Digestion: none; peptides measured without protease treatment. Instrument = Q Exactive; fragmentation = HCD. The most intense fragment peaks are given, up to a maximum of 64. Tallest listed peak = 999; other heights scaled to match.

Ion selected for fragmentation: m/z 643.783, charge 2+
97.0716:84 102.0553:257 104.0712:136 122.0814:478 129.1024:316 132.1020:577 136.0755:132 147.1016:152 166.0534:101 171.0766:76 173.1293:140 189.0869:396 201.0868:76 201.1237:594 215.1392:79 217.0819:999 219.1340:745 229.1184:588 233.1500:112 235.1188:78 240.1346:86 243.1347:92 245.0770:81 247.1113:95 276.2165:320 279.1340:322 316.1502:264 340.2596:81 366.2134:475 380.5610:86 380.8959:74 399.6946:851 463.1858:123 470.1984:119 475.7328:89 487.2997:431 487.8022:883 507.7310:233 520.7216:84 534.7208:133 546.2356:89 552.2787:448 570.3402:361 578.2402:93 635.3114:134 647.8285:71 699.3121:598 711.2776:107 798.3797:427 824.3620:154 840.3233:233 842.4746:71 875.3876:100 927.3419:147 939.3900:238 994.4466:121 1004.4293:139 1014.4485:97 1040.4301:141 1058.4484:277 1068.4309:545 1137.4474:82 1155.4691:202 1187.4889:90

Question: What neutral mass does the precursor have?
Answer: Evaluating 2 × (m/z − 1.00728) gives 1285.551 Da.

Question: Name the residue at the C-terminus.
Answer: Leucine or isoleucine, symbol L/I.

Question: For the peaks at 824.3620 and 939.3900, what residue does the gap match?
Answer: The gap equals 115.0280 and corresponds to aspartate (D), which has a residue mass of 115.0269.

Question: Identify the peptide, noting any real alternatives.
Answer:
1. VEYREM(ox)DESL (prob. 0.99)

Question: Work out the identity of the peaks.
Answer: imm(E) 102.0553; y1 132.1020; imm(Y) 136.0755; a2 201.1237; y2 219.1340; b2 229.1184; b7(2+) 470.1984; y8-H2O(2+) 520.7216; b8(2+) 534.7208; b9(2+) 578.2402; b6 824.3620; b7-CH4SO 875.3876; b7 939.3900; y8-CH4SO 994.4466; b8-CH4SO 1004.4293; y8-H2O 1040.4301; y8 1058.4484; b8 1068.4309; b9-H2O 1137.4474; b9 1155.4691; y9 1187.4889

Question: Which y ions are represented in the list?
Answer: y1, y2, y8 and y9.